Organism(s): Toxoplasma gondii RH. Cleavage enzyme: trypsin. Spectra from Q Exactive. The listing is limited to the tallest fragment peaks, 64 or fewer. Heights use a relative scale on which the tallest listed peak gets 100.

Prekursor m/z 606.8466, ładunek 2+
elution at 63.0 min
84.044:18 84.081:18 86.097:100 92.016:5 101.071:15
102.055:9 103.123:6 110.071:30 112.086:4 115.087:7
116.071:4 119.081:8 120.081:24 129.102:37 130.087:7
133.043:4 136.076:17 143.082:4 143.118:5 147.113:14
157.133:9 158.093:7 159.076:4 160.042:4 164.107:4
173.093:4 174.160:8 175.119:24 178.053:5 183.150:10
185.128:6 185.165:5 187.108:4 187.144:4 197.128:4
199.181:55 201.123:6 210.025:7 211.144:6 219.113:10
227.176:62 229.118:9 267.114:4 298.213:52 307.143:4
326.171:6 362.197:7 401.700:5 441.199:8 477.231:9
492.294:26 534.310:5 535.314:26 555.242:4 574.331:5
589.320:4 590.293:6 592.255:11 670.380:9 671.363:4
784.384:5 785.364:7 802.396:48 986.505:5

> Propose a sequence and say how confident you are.
IIAIPIDDNTK [99%]

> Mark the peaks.
immonium K-NH3 at 84.081, immonium L/I at 86.097, y_1-H2O at 129.102, y_1-NH3 at 130.087, y_1 at 147.113, int. IA-CO at 157.133, int. IP-CO at 183.150, int. IA at 185.128, a_2 at 199.181, int. ID-CO at 201.123, int. IP at 211.144, b_2 at 227.176, int. ID at 229.118, b_3 at 298.213, int. PID at 326.171, y_7 2+ at 401.700, int. PIDD at 441.199, y_4 at 477.231, int. PIDDN at 555.242, y_5 at 592.255, y_7-H2O at 784.384, y_7-NH3 at 785.364, y_7 at 802.396